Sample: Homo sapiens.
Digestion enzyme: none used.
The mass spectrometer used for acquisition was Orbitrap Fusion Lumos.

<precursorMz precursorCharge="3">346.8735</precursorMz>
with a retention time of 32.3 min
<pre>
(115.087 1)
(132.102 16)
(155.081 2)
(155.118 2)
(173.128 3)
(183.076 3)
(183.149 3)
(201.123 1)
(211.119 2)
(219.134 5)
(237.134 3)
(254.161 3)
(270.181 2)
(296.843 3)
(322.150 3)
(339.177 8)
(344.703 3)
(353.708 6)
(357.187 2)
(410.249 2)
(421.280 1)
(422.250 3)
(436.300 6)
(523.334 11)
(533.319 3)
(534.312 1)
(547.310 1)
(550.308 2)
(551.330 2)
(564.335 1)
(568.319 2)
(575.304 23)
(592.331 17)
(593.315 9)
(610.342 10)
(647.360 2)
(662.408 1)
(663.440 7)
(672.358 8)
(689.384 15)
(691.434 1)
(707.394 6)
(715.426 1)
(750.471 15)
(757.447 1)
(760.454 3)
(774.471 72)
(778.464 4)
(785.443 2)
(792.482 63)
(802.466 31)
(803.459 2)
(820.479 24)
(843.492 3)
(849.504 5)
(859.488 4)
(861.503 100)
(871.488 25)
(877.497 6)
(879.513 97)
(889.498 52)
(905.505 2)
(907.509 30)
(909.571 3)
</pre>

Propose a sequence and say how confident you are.
EARPRPLSL
ID confidence: 0.99

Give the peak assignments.
y1 = 132.10, y2 = 219.13, y8 = 909.57, b3 = 357.19, b5 = 610.34, b6 = 707.39, b7 = 820.48, b8 = 907.51, y2-H2O = 201.12, b2-H2O = 183.08, b3-H2O = 339.18, b5-H2O = 592.33, b5-NH3 = 593.32, b6-H2O = 689.38, b7-H2O = 802.47, b7-NH3 = 803.46, b8-H2O = 889.50, a7 = 792.48, a8 = 879.51, int PRPLS = 551.33

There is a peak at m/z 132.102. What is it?
m/z 132.102 corresponds to y1, i.e. the last residue (L), charge 1+.